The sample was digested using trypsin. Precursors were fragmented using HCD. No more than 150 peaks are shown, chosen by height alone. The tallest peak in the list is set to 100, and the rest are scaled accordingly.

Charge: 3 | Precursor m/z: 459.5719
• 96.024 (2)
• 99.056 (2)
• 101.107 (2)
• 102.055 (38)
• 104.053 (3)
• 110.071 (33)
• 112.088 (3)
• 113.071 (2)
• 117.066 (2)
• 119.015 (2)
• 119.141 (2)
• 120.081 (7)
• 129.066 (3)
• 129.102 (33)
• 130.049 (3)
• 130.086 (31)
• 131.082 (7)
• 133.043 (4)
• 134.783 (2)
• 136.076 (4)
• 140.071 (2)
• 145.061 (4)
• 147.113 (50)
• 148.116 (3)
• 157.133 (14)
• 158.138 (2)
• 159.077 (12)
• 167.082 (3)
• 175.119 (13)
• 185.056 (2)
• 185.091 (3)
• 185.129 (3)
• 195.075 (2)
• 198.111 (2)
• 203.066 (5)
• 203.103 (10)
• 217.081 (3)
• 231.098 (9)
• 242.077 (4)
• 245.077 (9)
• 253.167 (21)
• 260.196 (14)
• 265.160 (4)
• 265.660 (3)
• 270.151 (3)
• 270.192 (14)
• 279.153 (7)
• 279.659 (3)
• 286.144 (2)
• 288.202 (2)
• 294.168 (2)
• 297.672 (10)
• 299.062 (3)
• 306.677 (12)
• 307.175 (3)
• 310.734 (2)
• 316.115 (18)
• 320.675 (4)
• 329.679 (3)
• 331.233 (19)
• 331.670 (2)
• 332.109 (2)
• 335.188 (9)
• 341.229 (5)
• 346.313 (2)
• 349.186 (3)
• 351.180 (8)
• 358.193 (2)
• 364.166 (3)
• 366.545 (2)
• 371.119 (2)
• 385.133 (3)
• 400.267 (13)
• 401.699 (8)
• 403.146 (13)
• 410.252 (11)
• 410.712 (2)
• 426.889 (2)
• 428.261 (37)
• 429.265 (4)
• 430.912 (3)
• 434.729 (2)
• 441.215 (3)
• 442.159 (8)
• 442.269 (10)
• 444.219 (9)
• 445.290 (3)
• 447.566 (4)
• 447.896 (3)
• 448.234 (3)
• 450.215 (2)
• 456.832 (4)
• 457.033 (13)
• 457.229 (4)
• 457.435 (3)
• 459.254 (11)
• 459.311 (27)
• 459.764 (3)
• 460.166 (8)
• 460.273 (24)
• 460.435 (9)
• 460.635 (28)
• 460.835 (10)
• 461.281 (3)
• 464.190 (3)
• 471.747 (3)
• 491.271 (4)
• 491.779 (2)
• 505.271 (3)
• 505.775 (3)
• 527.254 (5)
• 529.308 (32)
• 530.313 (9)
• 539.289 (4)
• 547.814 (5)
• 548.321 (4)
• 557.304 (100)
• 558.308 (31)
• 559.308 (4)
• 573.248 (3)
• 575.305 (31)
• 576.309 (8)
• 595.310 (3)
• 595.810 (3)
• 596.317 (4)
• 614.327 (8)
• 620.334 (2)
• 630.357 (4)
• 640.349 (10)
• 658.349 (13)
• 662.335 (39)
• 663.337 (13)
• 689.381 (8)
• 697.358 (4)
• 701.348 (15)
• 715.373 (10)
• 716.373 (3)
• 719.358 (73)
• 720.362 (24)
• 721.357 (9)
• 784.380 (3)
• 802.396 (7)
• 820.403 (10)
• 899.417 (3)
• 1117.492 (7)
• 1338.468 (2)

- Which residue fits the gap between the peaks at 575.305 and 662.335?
  Measured gap 87.030 versus residue mass 87.032: a match to serine (S).

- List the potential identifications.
  IRASETGSDEAIK [very high]

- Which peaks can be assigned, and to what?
  147.113 y1; 260.196 y2; 331.233 y3; 575.305 y5; 662.335 y6; 331.670 y6^2; 719.358 y7; 820.403 y8; 270.192 b2; 341.229 b3; 428.261 b4; 557.304 b5; 279.153 b5^2; 658.349 b6; 329.679 b6^2; 715.373 b7; 358.193 b7^2; 129.102 y1-H2O; 130.086 y1-NH3; 442.269 y4-H2O; 701.348 y7-H2O; 351.180 y7-H2O^2; 253.167 b2-NH3; 410.252 b4-H2O; 539.289 b5-H2O; 270.151 b5-H2O^2; 320.675 b6-H2O^2; 697.358 b7-H2O; 349.186 b7-H2O^2; 899.417 b9-H2O; 450.215 b9-H2O^2; 400.267 a4; 529.308 a5; 630.357 a6; 117.066 internal-GS-CO; 131.082 internal-AS-CO; 145.061 internal-GS; 157.133 internal-AI-CO; 159.077 internal-AS; 185.056 internal-SD-H2O; 185.129 internal-AI; 203.066 internal-SD; 203.103 internal-ET-CO; 217.081 internal-SE; 231.098 internal-ET; 245.077 internal-DE; 316.115 internal-DEA; 332.109 internal-SDE; 403.146 internal-SDEA; 444.219 internal-RASE; 101.107 imm. K; 102.055 imm. E; 112.088 imm. R-NH3; 148.116 y1+i; 158.138 internal-AI-CO+i; 429.265 b4+i; 530.313 a5+i; 558.308 b5+i; 559.308 b5+2i; 576.309 y5+i; 663.337 y6+i; 716.373 b7+i; 720.362 y7+i

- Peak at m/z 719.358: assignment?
  The ion y7 gives the peak at m/z 719.358; it corresponds to the last 7 residues (GSDEAIK), charge 1+.

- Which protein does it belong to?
  Homeobox protein cut-like 1 (CUX1, P39880), residues 660 to 672.

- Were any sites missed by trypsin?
  Yes; the enzyme missed 1, after R2.